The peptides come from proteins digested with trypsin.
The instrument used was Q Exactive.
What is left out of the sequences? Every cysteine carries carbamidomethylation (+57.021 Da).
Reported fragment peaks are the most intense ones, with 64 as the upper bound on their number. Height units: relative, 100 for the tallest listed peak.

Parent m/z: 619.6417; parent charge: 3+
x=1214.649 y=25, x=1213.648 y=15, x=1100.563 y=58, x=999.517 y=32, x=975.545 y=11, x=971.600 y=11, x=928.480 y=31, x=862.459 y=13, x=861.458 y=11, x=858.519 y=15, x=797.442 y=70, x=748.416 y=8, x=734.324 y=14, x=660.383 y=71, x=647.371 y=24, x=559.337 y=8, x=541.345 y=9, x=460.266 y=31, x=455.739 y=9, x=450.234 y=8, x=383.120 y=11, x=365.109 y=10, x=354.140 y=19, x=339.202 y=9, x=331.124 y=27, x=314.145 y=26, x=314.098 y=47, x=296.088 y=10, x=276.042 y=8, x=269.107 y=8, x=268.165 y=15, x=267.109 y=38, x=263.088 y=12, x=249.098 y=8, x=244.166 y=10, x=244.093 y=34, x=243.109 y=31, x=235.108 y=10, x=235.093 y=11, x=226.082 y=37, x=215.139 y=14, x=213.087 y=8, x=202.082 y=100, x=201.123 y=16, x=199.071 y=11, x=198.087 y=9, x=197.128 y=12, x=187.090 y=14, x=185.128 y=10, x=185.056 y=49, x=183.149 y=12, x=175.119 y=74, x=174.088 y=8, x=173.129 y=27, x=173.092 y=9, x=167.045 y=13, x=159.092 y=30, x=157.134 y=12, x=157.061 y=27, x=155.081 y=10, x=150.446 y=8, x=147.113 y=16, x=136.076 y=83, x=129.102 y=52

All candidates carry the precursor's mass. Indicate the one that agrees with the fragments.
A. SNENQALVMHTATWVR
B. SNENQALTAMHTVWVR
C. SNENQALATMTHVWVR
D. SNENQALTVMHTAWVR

B fits best. The b and y ion matches total 6 for A, 11 for B, 9 for C and 7 for D.

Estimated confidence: near certain, 99%
What each peak is:
mz,ion
202.082,b2
175.119,y1
660.383,y5
797.442,y6
1100.563,y9
185.056,b2-17
314.098,b3-17
226.082,int NE-18
244.093,int NE
999.517,y8
928.480,y7
460.266,y3
243.109,int NQ
159.092,imm W
173.129,int TV-28
331.124,b3
314.145,int NQA
201.123,int TV
1213.648,y10
215.139,int LT
197.128,int LT-18
157.134,int AL-28
185.128,int AL
155.081,int TA-18
173.092,int TA
455.739,y7-18(2+)
559.337,y4
174.088,a2
269.107,int MH